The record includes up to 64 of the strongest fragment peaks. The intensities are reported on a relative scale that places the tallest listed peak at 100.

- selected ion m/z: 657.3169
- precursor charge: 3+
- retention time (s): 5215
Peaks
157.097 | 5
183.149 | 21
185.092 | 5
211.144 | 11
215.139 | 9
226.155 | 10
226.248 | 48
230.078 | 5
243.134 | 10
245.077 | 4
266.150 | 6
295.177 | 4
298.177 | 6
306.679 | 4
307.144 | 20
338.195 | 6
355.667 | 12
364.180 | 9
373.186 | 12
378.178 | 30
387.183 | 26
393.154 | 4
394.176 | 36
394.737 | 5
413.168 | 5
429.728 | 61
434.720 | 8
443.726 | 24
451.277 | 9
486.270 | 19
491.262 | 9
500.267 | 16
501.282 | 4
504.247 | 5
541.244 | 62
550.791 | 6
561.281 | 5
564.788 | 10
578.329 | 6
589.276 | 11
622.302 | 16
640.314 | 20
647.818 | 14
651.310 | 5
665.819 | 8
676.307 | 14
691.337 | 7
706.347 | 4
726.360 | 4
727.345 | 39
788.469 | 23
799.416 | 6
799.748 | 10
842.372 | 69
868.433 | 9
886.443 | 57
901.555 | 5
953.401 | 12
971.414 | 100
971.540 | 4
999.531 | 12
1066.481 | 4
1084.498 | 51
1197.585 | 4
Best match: PKS(ph)PVSPIIEDSVFSC(cam)K
ID confidence: 90%
Other possibilities: none in contention
PTMs: phosphorylation on S3 and carbamidomethylation on C16
Chemical formula: C84H137N20O30PS
Calculated mass: 1968.9268 Da
Mass error: +1.1 ppm
Cleavages seen: 13 of 16
Order not fixed by the main ion series: P1-K2, P4-V5, C16-K17
Annotated peaks:
m/z 157.097: int SP-CO
m/z 183.149: int PI-CO
m/z 185.092: int SP
m/z 211.144: int PI
m/z 215.139: int IE-CO
m/z 226.155: b2
m/z 243.134: int IE
m/z 245.077: int ED
m/z 295.177: b3-H3PO4
m/z 298.177: int SPI
m/z 307.144: y2
m/z 338.195: b7-H3PO4++
m/z 355.667: y6-NH3++
m/z 364.180: y6++
m/z 378.178: b7-H2O++
m/z 387.183: b7++
m/z 393.154: b3
m/z 394.176: y3
m/z 394.737: b8-H3PO4++
m/z 434.720: b8-H2O++
m/z 443.726: b8++
m/z 451.277: b9-H3PO4++
m/z 491.262: b9-H2O++
m/z 500.267: b9++
m/z 541.244: y4
m/z 561.281: a5
m/z 564.788: b10++
m/z 578.329: b6-H3PO4
m/z 589.276: b5
m/z 622.302: b11++
m/z 640.314: y5
m/z 647.818: y11++
m/z 651.310: p-H2O+++
m/z 665.819: b12++
m/z 676.307: b6
m/z 691.337: y12++
m/z 706.347: b13-H2O++
m/z 727.345: y6
m/z 788.469: b8-H3PO4
m/z 842.372: y7
m/z 868.433: b8-H2O
m/z 886.443: b8
m/z 901.555: b9-H3PO4
m/z 953.401: y8-H2O
m/z 971.414: y8
m/z 999.531: b9
m/z 1066.481: y9-H2O
m/z 1084.498: y9
m/z 1197.585: y10

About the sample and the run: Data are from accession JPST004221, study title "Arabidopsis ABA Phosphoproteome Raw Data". Species of origin: Arabidopsis thaliana. Phosphopeptides enriched by HAMMOC (hydroxy acid-modified metal oxide chromatography); label-free quantification by data-dependent acquisition on a Q Exactive. Conditions of this sample: strain: Col-0; genotype: wild type; material: shoot; treatment: abscisic acid (ABA); dose: 50 µM; time: 90 min; extract: phosphopeptide enrichment (HAMMOC). The peptides come from proteins digested with trypsin. Spectra from Q Exactive, fragmentation method HCD.